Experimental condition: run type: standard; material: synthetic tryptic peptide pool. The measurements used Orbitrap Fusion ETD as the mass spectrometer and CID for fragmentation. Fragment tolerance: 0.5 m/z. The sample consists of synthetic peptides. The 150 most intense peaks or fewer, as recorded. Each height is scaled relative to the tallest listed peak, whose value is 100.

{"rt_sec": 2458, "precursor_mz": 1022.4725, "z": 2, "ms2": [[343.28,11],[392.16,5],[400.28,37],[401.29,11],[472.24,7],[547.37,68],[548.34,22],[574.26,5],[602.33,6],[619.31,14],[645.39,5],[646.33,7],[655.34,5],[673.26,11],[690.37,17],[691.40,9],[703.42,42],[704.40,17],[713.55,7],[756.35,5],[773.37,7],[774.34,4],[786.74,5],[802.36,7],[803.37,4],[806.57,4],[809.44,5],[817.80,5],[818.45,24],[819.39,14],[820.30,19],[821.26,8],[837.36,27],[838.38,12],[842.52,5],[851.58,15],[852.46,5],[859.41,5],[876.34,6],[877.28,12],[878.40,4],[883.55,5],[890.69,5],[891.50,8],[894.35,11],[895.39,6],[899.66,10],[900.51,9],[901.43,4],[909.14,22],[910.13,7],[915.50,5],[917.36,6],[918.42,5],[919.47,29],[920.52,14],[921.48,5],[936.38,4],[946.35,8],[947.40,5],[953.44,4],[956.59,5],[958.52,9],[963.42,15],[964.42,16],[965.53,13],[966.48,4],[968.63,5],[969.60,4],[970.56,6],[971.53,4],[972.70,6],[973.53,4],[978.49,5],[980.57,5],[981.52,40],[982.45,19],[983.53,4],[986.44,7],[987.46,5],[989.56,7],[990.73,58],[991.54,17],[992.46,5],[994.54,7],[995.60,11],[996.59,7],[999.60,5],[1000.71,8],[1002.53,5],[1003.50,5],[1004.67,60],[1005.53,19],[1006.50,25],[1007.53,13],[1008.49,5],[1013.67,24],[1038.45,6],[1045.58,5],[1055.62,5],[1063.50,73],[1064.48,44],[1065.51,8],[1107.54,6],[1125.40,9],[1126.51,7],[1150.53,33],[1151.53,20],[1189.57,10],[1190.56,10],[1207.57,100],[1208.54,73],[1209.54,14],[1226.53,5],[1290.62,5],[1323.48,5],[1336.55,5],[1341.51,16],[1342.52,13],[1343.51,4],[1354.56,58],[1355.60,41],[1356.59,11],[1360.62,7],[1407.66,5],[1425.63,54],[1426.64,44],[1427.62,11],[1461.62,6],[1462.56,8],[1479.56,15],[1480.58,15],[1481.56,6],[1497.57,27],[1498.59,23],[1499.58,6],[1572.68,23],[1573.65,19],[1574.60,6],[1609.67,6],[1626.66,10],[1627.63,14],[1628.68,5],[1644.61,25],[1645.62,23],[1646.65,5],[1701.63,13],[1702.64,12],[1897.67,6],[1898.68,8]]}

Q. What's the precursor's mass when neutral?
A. By the relation M = (m/z − 1.00728) × 2, M is 2042.930 Da.

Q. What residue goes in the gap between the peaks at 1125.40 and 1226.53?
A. The gap equals 101.13 and corresponds to threonine (T), which has a residue mass of 101.05.

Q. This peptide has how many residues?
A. It has 20 residues.

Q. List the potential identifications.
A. NLDEFAM[Oxidation]GSGSTDGVFGPVK
Probability: 0.99

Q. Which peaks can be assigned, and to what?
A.
400.28: y4
547.37: y5
646.33: y6
703.42: y7
818.45: y8
919.47: y9
1006.50: y10
1063.50: y11
1150.53: y12
1207.57: y13
1354.56: y14
1425.63: y15
1572.68: y16
851.58: y17++
909.14: y18++
472.24: b4
619.31: b5
690.37: b6
837.36: b7
894.35: b8
981.52: b9
1038.45: b10
1125.40: b11
1226.53: b12
1341.51: b13
1497.57: b15
1644.61: b16
989.56: y10-NH3
1045.58: y11-H2O
1189.57: y13-H2O
1336.55: y14-H2O
1407.66: y15-H2O
602.33: b5-NH3
673.26: b6-NH3
820.30: b7-NH3
876.34: b8-H2O
877.28: b8-NH3
963.42: b9-H2O
964.42: b9-NH3
1323.48: b13-H2O
1479.56: b15-H2O
1626.66: b16-H2O
1627.63: b16-NH3
953.44: a9
343.28: y3 or b3
1701.63: b17 or y17
1013.67: p-H2O++
401.29: y4 M+1
548.34: y5 M+1
691.40: b6 M+1
704.40: y7 M+1
821.26: b7-NH3 M+1
838.38: b7 M+1
878.40: b8-NH3 M+1
895.39: b8 M+1
920.52: y9 M+1
982.45: b9 M+1
1007.53: y10 M+1
1064.48: y11 M+1
1126.51: b11 M+1
1151.53: y12 M+1
1208.54: y13 M+1
1342.52: b13 M+1
1355.60: y14 M+1
1426.64: y15 M+1
1498.59: b15 M+1
1573.65: y16 M+1
1628.68: b16-NH3 M+1
1645.62: b16 M+1